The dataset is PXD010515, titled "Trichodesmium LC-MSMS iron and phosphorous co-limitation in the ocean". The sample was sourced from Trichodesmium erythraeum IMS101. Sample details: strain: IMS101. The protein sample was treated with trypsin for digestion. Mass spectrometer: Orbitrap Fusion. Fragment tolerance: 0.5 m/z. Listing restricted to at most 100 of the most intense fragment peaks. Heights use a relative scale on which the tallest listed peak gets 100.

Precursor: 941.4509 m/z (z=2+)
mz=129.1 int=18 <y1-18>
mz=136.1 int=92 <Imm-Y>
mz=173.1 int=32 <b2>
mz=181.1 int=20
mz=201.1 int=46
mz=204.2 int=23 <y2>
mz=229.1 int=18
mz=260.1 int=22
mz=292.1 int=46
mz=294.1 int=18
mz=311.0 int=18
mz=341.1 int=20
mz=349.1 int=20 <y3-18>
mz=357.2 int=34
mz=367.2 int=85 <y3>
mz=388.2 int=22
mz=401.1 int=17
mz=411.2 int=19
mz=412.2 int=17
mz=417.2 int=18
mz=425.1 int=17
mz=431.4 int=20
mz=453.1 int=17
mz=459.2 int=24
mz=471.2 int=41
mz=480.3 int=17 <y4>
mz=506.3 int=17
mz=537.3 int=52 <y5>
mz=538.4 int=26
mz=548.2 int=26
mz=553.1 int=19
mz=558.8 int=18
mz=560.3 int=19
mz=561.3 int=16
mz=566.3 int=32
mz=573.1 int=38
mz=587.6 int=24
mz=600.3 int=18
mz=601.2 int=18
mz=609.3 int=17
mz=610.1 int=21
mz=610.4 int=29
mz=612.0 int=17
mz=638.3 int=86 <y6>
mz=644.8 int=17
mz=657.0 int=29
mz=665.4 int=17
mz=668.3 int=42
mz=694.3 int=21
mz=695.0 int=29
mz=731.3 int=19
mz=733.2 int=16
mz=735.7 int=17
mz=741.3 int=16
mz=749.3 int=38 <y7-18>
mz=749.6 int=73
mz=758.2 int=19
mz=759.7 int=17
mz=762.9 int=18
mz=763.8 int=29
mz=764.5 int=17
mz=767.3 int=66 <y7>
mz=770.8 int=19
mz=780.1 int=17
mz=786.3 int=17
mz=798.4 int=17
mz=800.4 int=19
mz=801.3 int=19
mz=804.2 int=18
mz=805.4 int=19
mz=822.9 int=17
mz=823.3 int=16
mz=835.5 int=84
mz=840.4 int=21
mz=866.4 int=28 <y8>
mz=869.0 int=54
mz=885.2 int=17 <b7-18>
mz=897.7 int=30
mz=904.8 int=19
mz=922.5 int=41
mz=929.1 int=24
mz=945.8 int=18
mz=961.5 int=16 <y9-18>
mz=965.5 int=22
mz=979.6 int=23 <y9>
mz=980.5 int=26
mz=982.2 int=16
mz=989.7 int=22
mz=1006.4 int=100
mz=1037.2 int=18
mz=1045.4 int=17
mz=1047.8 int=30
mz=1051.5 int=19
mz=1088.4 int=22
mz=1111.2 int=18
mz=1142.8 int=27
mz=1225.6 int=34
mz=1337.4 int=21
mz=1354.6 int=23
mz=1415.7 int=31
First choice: TAYQEM[Oxidation]YIVETGIYGK 0.99
Monoisotopic mass: 1880.8866 Da | Precursor mass error: +0.3 ppm | Source protein: Polyamine aminopropyltransferase (speE, Q117N7) | Species: Trichodesmium erythraeum | Neutral mass: 1880.887 Da